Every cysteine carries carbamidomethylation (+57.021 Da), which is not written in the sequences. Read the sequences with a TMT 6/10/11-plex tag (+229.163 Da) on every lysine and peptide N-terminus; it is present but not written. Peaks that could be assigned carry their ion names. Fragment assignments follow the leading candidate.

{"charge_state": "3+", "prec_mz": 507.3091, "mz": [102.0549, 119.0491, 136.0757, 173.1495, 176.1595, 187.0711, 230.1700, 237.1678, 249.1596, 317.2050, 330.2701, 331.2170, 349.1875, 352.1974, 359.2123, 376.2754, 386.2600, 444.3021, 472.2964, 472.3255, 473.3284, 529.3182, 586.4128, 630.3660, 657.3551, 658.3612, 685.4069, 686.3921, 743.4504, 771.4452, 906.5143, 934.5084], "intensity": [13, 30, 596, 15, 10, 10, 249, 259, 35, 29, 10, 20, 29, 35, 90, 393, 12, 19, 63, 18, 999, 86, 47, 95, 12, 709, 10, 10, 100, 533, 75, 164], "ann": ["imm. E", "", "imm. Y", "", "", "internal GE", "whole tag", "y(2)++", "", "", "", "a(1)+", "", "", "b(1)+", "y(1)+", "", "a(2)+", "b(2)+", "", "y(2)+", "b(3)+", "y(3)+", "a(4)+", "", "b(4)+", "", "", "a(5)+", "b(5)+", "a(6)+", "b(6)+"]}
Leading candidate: EIGELYLPK (confidence 0.99)
PTMs: only the fixed ones; Elemental formula: C66[13C]8H120N12[15N]2O19; Calculated mass: 1518.9063 Da; Precursor error: -0.6 ppm; Explained intensity: 95%; Bonds covered: 8 of 8; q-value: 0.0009; Source protein: Alpha-1-antichymotrypsin (SERPINA3, P01011); Position in protein: 307-315; Measured neutral mass: 1518.905 Da; Residues whose order the peaks leave open: none

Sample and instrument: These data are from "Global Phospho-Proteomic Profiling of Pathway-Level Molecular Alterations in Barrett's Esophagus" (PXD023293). The sample was obtained from Homo sapiens. Experimental condition: material: esophageal biopsy; multiplexed: Barrett's esophagus, paired adjacent normal and non-Barrett's control biopsies. Digestion of the proteins employed trypsin. Data were collected on Q Exactive HF-X. Fragment peaks have been charge-reduced to 1+ wherever their charge could be determined.